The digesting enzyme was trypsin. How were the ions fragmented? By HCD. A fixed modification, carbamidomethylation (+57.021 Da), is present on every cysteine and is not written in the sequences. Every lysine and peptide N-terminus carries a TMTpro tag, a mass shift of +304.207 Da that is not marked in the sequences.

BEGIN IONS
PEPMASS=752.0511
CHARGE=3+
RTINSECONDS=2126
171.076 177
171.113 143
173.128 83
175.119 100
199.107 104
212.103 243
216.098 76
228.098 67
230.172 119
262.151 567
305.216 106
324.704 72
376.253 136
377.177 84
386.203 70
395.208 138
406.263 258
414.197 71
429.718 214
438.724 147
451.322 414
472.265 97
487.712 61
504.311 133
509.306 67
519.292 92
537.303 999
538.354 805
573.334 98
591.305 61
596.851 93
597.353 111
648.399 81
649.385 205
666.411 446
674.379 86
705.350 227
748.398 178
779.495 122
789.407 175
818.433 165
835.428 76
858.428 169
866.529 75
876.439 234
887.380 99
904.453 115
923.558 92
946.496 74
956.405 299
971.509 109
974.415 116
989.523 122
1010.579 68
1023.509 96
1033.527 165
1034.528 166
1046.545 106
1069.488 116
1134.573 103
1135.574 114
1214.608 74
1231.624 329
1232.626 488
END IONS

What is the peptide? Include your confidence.
#1 TMPNSSTPTSQINTIDSR: 0.99

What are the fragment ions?
175.12 y1 | 262.15 y2 | 377.18 y3 | 591.31 y5 | 705.35 y6 | 818.43 y7 | 946.50 y8 | 1033.53 y9 | 1134.57 y10 | 1231.62 y11 | 406.26 b1 | 537.30 b2 | 748.40 b4 | 835.43 b5 | 1023.51 b7 | 1214.61 y11-NH3 | 519.29 b2-H2O | 904.45 b6-H2O | 509.31 a2 | 414.20 PTSQ internal | 305.22 intact tag | 1034.53 y9 isotope | 1135.57 y10 isotope | 1232.63 y11 isotope

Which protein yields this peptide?
DNA topoisomerase 2-binding protein 1 (TOPBP1, Q92547), residues 292 to 309.

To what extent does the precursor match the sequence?
Calculated m/z: 752.0483; error: +3.7 ppm.

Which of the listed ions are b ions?
b1, b2, b4, b5 and b7.